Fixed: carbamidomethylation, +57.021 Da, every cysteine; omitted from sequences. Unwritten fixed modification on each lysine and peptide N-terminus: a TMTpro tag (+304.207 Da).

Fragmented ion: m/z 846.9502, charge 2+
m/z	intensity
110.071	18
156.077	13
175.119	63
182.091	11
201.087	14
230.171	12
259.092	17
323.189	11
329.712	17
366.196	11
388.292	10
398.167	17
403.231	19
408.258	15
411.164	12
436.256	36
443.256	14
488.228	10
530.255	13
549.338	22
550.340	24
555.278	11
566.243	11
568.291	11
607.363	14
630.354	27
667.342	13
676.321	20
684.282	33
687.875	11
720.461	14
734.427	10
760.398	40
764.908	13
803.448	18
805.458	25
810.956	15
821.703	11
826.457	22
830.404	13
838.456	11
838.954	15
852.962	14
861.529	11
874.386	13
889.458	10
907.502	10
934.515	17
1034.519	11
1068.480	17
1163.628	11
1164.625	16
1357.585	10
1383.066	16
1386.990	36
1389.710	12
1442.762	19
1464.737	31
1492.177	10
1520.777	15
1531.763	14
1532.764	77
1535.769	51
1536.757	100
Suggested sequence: MLGQAEEVVQER
Confidence: near certain, 99%
Theoretical neutral mass: 1691.8837 Da
Backbone bonds with an ion: 8 of 11
Neutral mass: 1691.886 Da
Termini: one end was not made by the enzyme
Peaks accounted for:
110.071	18	unassigned
156.077	13	unassigned
175.119	63	y1
182.091	11	unassigned
201.087	14	unassigned
230.171	12	unassigned
259.092	17	unassigned
323.189	11	unassigned
329.712	17	unassigned
366.196	11	unassigned
388.292	10	unassigned
398.167	17	unassigned
403.231	19	unassigned
408.258	15	a1
411.164	12	unassigned
436.256	36	b1
443.256	14	unassigned
488.228	10	unassigned
530.255	13	unassigned
549.338	22	b2
550.340	24	unassigned
555.278	11	unassigned
566.243	11	unassigned
568.291	11	unassigned
607.363	14	unassigned
630.354	27	y5
667.342	13	unassigned
676.321	20	unassigned
684.282	33	unassigned
687.875	11	unassigned
720.461	14	unassigned
734.427	10	b4
760.398	40	unassigned
764.908	13	unassigned
803.448	18	unassigned
805.458	25	b5
810.956	15	unassigned
821.703	11	unassigned
826.457	22	unassigned
830.404	13	unassigned
838.456	11	unassigned
838.954	15	unassigned
852.962	14	unassigned
861.529	11	unassigned
874.386	13	unassigned
889.458	10	unassigned
907.502	10	unassigned
934.515	17	b6
1034.519	11	unassigned
1068.480	17	unassigned
1163.628	11	unassigned
1164.625	16	unassigned
1357.585	10	unassigned
1383.066	16	unassigned
1386.990	36	unassigned
1389.710	12	b10
1442.762	19	unassigned
1464.737	31	unassigned
1492.177	10	unassigned
1520.777	15	unassigned
1531.763	14	unassigned
1532.764	77	unassigned
1535.769	51	unassigned
1536.757	100	unassigned

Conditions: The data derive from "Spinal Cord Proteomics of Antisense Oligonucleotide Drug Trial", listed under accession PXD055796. The sample derives from Homo sapiens. The sample: run type: fraction series; material: spinal cord tissue; extract: high-pH reversed-phase peptide fraction; fraction: 56. Digestion protease: trypsin. Recorded with HCD fragmentation (instrument: Orbitrap Astral).